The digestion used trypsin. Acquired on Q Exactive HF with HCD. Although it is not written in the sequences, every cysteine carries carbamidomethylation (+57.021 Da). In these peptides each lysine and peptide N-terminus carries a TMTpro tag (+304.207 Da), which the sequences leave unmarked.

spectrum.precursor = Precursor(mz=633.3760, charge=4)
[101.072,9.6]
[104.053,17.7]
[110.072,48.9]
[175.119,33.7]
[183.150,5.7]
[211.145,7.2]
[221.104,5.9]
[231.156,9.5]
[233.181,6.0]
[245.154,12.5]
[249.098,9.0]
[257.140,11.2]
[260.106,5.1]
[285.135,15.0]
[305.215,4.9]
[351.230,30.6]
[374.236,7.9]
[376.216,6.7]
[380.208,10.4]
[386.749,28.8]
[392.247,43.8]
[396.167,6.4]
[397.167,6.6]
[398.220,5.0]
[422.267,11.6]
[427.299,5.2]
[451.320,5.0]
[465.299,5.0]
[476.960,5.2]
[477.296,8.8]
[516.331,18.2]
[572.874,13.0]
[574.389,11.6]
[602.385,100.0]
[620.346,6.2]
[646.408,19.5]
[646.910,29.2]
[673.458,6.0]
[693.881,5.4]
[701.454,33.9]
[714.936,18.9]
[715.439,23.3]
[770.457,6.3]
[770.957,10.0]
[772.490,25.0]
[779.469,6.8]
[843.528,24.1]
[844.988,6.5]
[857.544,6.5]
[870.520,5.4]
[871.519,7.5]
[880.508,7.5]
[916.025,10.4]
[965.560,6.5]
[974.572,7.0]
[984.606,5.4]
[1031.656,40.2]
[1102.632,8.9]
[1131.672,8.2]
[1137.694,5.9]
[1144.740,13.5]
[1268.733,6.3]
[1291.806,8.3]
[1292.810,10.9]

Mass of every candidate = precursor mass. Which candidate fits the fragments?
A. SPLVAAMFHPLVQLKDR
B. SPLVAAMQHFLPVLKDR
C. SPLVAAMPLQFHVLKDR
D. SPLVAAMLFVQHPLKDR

Answer: B, SPLVAAMQHFLPVLKDR.

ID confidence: 0.99
Assignments:
101.072  Imm-Q
104.053  Imm-M
110.072  Imm-H
175.119  y_1
183.150  internal PL-CO
211.145  internal PL
257.140  internal HF-CO
260.106  internal MQ
285.135  internal HF
305.215  whole tag
392.247  b_1
397.167  internal MQH
398.220  internal HFL
476.960  y_9³⁺
477.296  y_9³⁺ 13C
516.331  y_6²⁺
572.874  y_7²⁺
574.389  a_3
602.385  b_3
620.346  b_9²⁺
646.408  y_8²⁺
646.910  y_8²⁺ 13C
673.458  a_4
693.881  b_10²⁺
701.454  b_4
714.936  y_9²⁺
715.439  y_9²⁺ 13C
770.457  y_10-NH3²⁺
770.957  y_10-NH3²⁺ 13C
772.490  b_5
843.528  b_6
857.544  internal PVLKD
974.572  b_7
1031.656  y_6
1102.632  b_8
1144.740  y_7
1291.806  y_8
1292.810  y_8 13C